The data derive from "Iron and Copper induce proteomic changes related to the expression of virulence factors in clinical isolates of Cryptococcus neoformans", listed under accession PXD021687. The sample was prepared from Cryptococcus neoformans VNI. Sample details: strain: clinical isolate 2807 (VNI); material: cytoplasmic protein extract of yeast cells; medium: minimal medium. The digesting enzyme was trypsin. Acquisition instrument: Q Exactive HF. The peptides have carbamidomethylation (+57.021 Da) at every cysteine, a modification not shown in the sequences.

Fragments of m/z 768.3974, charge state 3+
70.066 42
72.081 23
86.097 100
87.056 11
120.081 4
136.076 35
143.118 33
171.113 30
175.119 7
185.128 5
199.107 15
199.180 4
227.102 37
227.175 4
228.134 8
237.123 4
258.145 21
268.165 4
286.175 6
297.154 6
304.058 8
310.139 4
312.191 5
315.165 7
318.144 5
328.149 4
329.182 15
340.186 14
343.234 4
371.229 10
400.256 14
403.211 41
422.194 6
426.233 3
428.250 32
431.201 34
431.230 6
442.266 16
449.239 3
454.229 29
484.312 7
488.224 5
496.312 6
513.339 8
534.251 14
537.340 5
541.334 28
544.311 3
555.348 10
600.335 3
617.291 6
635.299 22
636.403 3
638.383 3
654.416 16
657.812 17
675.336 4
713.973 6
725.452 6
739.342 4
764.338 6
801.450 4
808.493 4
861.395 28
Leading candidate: AVSGLILATYPELNPETMPMR (confidence 99%)
Mods: none
Formula: C102H167N25O31S2
Calculated monoisotopic mass: 2302.1701 Da
Precursor error: +0.1 ppm
Explained intensity: 86%
Source protein: GDSL Lipase/Acylhydrolase (CNAG_05504, J9W1R8)
Position in protein: 224-244
Taxon: Cryptococcus neoformans
Precursor neutral mass: 2302.170 Da
Residues the ladder does not order: A1-V2, P11-L13, P19-M20
Peak identities:
70.066 42 imm(P)
72.081 23 imm(V)
86.097 100 imm(L/I)
87.056 11 imm(N)
120.081 4 ?
136.076 35 imm(Y)
143.118 33 a2
171.113 30 b2
175.119 7 y1
185.128 5 int(LA)
199.107 15 int(PE-CO)
199.180 4 int(LI-CO)
227.102 37 int(PE)
227.175 4 int(LI)
228.134 8 int(LN)
237.123 4 ?
258.145 21 b3
268.165 4 int(LAT-H2O)
286.175 6 int(LAT)
297.154 6 b4-H2O
304.058 8 ?
310.139 4 int(PET-H2O)
312.191 5 ?
315.165 7 b4
318.144 5 ?
328.149 4 int(PET)
329.182 15 ?
340.186 14 int(PEL)
343.234 4 ?
371.229 10 int(SGLI)
400.256 14 a5
403.211 41 y3
422.194 6 y7-H2O²⁺
426.233 3 ?
428.250 32 b5
431.201 34 y7²⁺
431.230 6 ?
442.266 16 ?
449.239 3 int(LATY)
454.229 29 int(PELN)
484.312 7 ?
488.224 5 y8²⁺
496.312 6 ?
513.339 8 a6
534.251 14 y4
537.340 5 ?
541.334 28 b6
544.311 3 ?
555.348 10 ?
600.335 3 ?
617.291 6 y5-H2O
635.299 22 y5
636.403 3 b7-H2O
638.383 3 ?
654.416 16 b7
657.812 17 y11²⁺
675.336 4 ?
713.973 6 ?
725.452 6 b8
739.342 4 y12²⁺
764.338 6 y6
801.450 4 ?
808.493 4 b9-H2O
861.395 28 y7